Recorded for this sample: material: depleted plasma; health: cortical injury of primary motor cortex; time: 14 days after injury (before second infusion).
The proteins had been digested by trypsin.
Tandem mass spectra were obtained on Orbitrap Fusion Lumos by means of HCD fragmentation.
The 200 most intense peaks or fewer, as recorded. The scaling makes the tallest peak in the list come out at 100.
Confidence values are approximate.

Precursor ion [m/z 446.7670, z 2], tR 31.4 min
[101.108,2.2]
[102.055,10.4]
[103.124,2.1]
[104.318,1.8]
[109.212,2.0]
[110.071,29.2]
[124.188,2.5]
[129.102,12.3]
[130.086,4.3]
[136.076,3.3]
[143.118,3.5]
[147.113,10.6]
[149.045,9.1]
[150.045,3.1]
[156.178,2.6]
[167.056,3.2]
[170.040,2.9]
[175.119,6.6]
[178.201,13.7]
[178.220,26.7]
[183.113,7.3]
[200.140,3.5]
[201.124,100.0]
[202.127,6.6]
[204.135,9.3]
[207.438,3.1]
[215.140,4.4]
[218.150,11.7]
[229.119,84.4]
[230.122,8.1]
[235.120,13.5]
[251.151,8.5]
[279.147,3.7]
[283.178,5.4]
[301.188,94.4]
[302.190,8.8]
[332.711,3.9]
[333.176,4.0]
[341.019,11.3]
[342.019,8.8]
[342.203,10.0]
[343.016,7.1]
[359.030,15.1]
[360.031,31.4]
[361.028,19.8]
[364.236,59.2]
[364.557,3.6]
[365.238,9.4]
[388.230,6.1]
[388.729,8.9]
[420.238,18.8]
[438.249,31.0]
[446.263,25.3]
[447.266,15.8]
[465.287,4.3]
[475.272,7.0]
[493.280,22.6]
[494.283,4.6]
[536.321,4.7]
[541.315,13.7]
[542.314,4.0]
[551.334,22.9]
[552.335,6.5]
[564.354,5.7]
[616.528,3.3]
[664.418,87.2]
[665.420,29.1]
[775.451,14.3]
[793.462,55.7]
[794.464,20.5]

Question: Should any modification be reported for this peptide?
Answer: Nope.

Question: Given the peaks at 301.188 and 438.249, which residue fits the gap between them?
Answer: Gap 137.061: histidine (H), residue mass 137.059.

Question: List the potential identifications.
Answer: VEILHPGK (confidence 99%)

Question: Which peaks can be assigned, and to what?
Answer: 101.108: imm(K); 102.055: imm(E); 110.071: imm(H); 129.102: y1-H2O+; 130.086: y1-NH3+; 147.113: y1+; 201.124: a2+; 202.127: a2+ isotope; 204.135: y2+; 229.119: b2+; 230.122: b2+ isotope; 235.120: int. HP; 251.151: int. LH; 283.178: y3-H2O+; 301.188: y3+; 302.190: y3+ isotope; 332.711: y6++; 342.203: b3+; 364.236: int. ILH; 365.238: int. ILH isotope; 388.230: y7-H2O++; 420.238: y4-H2O+; 438.249: y4+; 493.280: int. EILH; 494.283: int. EILH isotope; 551.334: y5+; 552.335: y5+ isotope; 664.418: y6+; 665.420: y6+ isotope; 775.451: y7-H2O+; 793.462: y7+; 794.464: y7+ isotope

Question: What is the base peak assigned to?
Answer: m/z 201.124 = a2+; the first 2 residues (VE), charge 1+, minus CO.

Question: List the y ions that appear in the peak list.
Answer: y1, y2, y3, y4, y5, y6 and y7.

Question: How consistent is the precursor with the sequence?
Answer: +1.8 ppm, based on a calculated m/z of 446.7662.